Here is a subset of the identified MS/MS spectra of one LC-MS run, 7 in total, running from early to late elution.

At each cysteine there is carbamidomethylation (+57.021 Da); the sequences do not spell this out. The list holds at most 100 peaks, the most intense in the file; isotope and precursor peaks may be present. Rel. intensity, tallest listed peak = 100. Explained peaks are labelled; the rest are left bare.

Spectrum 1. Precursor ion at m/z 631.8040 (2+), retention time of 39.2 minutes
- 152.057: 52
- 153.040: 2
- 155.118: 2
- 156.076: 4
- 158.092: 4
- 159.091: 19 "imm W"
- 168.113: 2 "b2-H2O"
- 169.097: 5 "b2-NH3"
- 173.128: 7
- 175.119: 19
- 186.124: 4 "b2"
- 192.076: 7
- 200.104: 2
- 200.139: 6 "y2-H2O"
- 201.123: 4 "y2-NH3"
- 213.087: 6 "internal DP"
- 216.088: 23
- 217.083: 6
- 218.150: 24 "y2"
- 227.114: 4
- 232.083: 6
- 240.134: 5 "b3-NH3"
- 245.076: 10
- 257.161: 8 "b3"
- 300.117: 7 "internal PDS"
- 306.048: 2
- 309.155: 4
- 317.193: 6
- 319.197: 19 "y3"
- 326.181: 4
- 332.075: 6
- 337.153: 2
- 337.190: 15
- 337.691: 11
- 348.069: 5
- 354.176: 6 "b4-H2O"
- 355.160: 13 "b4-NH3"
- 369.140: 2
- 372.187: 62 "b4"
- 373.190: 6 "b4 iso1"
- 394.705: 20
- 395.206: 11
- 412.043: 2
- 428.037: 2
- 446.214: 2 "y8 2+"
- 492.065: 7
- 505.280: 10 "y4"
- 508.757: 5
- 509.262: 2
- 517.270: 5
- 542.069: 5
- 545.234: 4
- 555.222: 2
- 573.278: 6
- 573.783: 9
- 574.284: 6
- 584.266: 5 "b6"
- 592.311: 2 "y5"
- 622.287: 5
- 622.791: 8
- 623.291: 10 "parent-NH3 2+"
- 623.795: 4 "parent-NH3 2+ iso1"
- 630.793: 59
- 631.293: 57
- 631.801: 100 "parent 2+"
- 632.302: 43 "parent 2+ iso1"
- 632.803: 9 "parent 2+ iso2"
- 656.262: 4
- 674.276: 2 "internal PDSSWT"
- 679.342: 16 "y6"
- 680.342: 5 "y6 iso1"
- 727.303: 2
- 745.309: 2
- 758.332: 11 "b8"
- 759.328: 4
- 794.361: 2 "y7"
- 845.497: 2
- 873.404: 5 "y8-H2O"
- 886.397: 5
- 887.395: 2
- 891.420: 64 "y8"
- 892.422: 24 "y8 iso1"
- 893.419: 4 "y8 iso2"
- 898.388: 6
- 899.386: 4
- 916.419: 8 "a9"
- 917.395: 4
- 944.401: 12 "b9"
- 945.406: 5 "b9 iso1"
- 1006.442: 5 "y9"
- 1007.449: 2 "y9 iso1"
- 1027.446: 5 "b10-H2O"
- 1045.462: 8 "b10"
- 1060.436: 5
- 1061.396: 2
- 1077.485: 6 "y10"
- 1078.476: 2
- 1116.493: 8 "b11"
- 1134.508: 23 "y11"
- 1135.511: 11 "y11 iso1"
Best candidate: KGADPDSSWTAK (high, 99%)
Intensity explained: 57%
Backbone bonds with an ion: 11 of 11

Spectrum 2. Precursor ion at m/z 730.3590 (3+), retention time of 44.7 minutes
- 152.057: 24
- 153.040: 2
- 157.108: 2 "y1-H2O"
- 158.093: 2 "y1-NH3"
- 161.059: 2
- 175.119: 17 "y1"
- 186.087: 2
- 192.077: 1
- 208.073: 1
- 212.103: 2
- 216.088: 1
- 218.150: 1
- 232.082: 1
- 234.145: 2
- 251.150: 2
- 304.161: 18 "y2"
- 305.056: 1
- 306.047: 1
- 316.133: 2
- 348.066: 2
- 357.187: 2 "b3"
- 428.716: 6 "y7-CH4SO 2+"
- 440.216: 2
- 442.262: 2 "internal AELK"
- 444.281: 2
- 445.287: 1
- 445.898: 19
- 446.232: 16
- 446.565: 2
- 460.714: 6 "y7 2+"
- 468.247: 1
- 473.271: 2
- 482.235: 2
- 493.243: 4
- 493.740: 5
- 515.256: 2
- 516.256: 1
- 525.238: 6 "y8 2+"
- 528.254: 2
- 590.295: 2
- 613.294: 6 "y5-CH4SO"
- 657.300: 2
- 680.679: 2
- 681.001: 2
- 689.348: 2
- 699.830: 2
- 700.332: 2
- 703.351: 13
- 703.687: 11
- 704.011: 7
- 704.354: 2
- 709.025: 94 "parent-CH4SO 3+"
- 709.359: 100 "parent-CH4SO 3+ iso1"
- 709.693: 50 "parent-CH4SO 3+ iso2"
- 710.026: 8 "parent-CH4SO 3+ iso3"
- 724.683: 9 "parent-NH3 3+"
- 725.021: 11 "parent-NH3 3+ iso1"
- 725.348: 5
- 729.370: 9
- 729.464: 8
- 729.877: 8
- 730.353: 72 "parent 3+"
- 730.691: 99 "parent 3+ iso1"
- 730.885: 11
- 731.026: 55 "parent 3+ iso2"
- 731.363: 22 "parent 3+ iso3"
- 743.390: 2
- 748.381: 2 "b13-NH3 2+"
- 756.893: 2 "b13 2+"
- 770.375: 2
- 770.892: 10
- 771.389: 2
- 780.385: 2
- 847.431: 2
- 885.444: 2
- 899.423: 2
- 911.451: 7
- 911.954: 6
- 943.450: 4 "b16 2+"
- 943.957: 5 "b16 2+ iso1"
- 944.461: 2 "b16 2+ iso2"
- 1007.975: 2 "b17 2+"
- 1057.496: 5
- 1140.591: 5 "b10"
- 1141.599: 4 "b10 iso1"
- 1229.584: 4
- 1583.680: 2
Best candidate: RAELKEIANDESRPM[Oxidation]EER (fairly high, 90%)
Intensity explained: 72%
Backbone bonds with an ion: 6 of 17

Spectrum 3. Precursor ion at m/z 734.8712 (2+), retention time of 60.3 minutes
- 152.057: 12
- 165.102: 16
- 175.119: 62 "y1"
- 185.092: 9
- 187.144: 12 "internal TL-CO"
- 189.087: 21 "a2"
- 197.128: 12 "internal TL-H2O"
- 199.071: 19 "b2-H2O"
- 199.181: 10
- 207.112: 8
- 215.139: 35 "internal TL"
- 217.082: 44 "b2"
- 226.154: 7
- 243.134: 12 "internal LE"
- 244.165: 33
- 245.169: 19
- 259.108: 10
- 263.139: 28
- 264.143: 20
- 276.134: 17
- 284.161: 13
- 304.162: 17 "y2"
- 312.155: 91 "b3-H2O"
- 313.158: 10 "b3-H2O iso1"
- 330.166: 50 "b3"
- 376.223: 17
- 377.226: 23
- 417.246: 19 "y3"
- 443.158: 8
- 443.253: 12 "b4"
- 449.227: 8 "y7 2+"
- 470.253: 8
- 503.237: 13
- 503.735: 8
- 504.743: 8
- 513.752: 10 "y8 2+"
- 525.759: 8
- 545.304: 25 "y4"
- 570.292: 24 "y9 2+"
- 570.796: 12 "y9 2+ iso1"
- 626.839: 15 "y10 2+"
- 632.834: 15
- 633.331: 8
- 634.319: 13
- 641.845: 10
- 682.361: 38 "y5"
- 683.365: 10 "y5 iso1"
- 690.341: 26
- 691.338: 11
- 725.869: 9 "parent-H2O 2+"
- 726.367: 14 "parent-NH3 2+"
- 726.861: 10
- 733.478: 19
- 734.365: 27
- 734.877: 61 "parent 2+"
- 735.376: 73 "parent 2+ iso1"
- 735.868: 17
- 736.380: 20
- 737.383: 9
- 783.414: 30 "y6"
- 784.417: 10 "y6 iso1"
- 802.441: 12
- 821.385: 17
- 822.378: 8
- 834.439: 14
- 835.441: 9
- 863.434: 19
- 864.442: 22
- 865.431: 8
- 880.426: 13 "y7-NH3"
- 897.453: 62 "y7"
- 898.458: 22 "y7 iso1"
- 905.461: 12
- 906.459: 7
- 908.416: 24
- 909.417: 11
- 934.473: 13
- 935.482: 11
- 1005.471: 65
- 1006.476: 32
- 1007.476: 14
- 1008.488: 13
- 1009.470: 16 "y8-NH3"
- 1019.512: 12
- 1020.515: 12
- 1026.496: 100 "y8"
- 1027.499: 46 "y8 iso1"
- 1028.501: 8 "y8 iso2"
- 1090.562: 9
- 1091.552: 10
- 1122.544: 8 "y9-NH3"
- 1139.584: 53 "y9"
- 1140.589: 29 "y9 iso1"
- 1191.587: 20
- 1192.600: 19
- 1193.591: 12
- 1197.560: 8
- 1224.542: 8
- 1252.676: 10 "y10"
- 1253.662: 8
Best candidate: DTLLENTHQIER (high, 99%)
Intensity explained: 55%
Backbone bonds with an ion: 10 of 11

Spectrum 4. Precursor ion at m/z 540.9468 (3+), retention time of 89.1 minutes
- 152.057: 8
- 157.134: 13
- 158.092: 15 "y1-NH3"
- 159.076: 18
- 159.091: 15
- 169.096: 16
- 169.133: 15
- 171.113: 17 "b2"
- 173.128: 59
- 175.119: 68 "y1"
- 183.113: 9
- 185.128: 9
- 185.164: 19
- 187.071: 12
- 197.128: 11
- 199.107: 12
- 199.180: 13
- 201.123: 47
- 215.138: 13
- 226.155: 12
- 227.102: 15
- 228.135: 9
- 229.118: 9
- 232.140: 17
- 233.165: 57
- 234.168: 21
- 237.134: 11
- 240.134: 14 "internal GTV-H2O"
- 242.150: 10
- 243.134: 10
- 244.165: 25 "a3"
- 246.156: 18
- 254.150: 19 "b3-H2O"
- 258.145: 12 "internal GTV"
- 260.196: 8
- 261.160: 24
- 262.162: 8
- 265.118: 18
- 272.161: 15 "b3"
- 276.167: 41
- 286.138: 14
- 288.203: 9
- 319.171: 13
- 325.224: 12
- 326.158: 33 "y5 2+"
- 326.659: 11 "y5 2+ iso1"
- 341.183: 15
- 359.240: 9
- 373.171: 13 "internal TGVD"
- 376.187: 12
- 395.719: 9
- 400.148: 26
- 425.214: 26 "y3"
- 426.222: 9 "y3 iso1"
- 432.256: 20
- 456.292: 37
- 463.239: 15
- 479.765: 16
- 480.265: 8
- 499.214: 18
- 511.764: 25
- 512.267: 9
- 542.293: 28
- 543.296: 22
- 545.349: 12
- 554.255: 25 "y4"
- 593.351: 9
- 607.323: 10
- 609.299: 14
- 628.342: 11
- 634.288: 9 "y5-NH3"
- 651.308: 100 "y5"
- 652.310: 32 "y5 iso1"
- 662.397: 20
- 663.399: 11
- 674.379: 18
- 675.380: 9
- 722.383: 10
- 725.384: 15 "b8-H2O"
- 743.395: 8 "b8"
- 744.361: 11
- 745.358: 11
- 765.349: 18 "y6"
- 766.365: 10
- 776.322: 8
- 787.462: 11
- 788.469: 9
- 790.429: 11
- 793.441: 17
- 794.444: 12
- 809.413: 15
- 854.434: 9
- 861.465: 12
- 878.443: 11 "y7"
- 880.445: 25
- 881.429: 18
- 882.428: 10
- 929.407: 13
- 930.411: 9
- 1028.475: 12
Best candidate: IGTVTGVDLNPESYR (high, 99%)
Intensity explained: 29%
Backbone bonds with an ion: 8 of 14

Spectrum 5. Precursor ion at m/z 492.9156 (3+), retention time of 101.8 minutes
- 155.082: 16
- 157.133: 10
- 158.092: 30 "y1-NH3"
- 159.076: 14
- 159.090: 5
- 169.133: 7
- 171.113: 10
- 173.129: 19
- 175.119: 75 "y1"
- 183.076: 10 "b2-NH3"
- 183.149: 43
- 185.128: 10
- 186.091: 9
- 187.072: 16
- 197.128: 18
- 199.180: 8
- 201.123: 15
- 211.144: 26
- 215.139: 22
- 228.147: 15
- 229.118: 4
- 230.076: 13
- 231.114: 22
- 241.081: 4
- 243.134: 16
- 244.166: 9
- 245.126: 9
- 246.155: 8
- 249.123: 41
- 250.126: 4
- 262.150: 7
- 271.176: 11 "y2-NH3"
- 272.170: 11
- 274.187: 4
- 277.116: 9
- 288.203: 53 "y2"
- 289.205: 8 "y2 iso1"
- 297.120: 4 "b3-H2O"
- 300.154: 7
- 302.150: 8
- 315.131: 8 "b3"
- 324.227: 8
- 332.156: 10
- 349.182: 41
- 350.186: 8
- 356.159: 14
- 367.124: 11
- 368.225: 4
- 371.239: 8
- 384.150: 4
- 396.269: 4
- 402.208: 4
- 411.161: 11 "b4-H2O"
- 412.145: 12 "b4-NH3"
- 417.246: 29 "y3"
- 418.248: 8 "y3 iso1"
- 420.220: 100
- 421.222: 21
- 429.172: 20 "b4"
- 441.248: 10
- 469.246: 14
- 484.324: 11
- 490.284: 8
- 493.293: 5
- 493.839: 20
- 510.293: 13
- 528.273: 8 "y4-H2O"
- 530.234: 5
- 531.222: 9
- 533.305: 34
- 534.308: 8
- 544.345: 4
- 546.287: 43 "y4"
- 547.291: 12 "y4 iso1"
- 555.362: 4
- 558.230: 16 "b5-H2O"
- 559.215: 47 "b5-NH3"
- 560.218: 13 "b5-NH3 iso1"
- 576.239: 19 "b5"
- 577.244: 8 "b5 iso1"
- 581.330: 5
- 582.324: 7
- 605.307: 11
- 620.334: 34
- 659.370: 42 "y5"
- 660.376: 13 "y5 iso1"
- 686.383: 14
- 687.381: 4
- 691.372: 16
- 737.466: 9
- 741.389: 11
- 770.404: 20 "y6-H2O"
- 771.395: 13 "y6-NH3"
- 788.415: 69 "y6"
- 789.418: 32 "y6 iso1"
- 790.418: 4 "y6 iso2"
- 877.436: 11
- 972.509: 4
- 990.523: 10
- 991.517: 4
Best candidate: QADNFIELEELR (high, 99%)
Intensity explained: 40%
Backbone bonds with an ion: 9 of 11

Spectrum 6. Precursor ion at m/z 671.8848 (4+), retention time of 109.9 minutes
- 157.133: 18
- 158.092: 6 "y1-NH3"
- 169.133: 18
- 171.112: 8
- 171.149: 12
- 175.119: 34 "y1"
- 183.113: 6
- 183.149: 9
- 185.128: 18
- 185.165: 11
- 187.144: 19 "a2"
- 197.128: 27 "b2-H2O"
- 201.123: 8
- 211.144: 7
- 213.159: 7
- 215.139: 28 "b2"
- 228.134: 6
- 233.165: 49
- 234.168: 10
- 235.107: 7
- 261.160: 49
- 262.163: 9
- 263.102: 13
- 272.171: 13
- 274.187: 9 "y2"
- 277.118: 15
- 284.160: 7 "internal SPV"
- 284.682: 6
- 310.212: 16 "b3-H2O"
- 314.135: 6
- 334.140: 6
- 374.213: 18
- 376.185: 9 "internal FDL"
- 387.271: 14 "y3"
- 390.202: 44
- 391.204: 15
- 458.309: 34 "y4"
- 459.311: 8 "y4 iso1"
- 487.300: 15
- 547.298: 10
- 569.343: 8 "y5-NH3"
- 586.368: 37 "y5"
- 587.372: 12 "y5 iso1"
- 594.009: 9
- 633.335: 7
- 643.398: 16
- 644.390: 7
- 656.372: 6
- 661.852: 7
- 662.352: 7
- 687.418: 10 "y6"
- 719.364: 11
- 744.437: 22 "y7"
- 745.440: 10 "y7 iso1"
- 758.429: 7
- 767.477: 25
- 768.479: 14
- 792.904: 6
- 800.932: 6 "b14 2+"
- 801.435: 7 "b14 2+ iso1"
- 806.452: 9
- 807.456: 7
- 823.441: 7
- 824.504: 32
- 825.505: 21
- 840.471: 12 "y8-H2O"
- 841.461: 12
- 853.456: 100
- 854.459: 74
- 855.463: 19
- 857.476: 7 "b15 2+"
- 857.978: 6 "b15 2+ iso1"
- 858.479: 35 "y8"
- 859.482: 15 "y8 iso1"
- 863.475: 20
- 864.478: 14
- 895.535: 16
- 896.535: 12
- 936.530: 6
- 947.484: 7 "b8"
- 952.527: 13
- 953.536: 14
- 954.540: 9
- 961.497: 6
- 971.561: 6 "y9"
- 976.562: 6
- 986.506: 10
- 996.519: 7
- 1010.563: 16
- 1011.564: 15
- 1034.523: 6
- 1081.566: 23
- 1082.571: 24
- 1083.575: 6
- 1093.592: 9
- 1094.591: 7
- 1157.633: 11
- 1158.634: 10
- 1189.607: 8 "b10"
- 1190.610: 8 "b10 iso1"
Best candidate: LTLNDKFDLEKSPVLLNGTQALVR (fairly high, 90%)
Intensity explained: 28%
Backbone bonds with an ion: 13 of 23

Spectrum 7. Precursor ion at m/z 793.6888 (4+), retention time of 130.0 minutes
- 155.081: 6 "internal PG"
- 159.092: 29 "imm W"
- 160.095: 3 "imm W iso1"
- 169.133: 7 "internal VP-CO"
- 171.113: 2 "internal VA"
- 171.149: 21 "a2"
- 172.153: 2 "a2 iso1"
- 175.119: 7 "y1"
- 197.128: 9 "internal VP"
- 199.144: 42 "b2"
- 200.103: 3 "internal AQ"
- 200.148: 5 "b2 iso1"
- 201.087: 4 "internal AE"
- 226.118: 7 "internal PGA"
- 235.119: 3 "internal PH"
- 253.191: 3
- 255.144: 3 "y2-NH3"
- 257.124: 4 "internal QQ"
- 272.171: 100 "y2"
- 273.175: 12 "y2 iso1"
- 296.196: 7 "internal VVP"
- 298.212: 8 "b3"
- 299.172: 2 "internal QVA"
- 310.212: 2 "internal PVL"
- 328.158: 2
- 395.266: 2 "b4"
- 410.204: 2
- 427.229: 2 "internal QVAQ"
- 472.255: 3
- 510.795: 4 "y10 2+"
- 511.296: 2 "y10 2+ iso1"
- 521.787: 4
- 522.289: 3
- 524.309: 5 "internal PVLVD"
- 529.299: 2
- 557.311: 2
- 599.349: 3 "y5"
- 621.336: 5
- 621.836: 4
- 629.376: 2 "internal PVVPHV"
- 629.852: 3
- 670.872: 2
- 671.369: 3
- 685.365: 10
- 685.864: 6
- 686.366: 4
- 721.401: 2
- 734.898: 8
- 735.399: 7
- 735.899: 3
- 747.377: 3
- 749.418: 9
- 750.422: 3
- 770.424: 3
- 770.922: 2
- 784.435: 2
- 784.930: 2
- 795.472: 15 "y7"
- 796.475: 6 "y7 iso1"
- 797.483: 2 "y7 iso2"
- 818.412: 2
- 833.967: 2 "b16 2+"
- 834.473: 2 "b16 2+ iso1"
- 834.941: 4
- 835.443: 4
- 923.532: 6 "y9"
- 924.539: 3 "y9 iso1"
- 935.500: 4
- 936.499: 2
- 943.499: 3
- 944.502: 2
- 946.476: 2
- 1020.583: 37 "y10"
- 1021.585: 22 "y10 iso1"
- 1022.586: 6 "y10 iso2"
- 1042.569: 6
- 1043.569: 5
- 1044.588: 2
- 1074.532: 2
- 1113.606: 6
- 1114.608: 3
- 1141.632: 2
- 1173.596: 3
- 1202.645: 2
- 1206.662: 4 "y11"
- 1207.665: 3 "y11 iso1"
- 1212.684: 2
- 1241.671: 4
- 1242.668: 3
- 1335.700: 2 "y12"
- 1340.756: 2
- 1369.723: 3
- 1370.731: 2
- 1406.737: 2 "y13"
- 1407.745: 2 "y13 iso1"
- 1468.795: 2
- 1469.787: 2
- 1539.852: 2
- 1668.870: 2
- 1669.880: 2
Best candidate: VVVPVVPHVADQVAQQVAEWPGAPVLVDPR (high, 99%)
Intensity explained: 70%
Backbone bonds with an ion: 13 of 29

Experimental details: Organisms in this study: Alteromonas macleodii and Ruegeria pomeroyi DSS-3. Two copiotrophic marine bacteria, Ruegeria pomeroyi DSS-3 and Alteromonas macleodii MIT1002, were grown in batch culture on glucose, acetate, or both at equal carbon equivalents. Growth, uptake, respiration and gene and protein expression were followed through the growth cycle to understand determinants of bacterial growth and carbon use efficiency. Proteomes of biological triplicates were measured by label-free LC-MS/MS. Recorded for this sample: strain: DSS-3; material: cells; medium: glucose + acetate. Proteins were proteolysed with trypsin. Measured on Orbitrap Fusion.